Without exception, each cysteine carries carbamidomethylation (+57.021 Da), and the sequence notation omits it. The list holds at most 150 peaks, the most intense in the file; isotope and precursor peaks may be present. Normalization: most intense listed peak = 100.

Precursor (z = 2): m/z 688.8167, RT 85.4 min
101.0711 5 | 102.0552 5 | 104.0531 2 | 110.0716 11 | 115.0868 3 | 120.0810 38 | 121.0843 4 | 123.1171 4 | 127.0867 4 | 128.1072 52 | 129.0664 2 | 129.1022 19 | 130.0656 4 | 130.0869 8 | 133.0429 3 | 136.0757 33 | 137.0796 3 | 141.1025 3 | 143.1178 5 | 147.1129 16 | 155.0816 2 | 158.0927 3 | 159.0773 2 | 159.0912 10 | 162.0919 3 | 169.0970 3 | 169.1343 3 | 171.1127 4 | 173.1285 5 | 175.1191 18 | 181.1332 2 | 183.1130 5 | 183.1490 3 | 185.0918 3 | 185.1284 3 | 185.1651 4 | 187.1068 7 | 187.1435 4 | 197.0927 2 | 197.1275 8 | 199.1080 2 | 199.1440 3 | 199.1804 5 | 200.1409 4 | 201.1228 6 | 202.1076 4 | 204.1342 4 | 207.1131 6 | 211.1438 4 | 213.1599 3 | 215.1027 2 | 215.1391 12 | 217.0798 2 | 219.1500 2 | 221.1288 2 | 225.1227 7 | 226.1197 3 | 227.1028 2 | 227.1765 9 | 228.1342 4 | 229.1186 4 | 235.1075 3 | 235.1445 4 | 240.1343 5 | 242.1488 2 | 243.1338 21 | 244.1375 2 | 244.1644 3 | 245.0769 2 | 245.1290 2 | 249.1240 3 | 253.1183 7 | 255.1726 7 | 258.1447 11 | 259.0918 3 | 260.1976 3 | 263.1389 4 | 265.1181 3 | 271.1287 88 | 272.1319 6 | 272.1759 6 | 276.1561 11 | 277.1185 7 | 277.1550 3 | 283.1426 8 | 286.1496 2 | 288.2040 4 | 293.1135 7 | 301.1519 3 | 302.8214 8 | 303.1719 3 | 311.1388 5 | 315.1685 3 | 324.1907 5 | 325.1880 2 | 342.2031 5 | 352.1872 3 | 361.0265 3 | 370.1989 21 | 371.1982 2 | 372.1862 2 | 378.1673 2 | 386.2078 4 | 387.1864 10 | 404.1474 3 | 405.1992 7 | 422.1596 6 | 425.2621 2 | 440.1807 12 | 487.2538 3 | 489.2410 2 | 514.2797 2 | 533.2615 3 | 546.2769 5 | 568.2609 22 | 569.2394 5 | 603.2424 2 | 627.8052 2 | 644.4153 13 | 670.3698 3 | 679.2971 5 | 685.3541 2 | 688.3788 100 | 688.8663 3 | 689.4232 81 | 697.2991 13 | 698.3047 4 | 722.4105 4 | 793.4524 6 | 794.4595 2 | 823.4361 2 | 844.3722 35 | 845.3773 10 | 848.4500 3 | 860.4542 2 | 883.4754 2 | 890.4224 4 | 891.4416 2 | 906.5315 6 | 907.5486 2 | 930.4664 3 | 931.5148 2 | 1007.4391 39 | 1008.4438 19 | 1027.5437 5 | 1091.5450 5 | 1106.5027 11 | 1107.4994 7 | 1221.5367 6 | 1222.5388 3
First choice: [+42.0106]-LDVYFEYEEK (confidence 80%)
Neutral mass: 1375.619 Da
Assignments: imm E at 102.0552; imm F at 120.0810; imm F M+1 at 121.0843; a(1) at 128.1072; y(1)-H2O at 129.1022; y(1)-NH3 at 130.0869; imm Y at 136.0757; imm Y M+1 at 137.0796; y(1) at 147.1129; internal-DV-CO at 187.1068; internal-DV at 215.1027; internal-VY-CO at 235.1445; a(2) at 243.1338; a(2) M+1 at 244.1375; internal-FE-CO at 249.1240; b(2)-H2O at 253.1183; y(2)-H2O at 258.1447; internal-EE at 259.0918; internal-VY at 263.1389; internal-EY-CO at 265.1181; b(2) at 271.1287; b(2) M+1 at 272.1319; y(2) at 276.1561; internal-FE at 277.1185; internal-YF-CO at 283.1426; internal-EY at 293.1135; internal-YF at 311.1388; a(3) at 342.2031; b(3)-H2O at 352.1872; b(3) at 370.1989; b(3) M+1 at 371.1982; internal-DVY at 378.1673; y(3)-H2O at 387.1864; internal-EYE-H2O at 404.1474; y(3) at 405.1992; internal-EYE at 422.1596; internal-YFE at 440.1807; b(4) at 533.2615; y(4) at 568.2609; internal-YFEY at 603.2424; y(5)-H2O at 679.2971; y(5) at 697.2991; y(5) M+1 at 698.3047; y(6) at 844.3722; y(6) M+1 at 845.3773; y(7) at 1007.4391; y(7) M+1 at 1008.4438; y(8) at 1106.5027; y(8) M+1 at 1107.4994; y(9) at 1221.5367; y(9) M+1 at 1222.5388

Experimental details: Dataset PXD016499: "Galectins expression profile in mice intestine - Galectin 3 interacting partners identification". The sample was prepared from Mus musculus. The sample: strain: C57BL/6; material: jejunum enterocytes. Protease used: trypsin. Frag. method: HCD.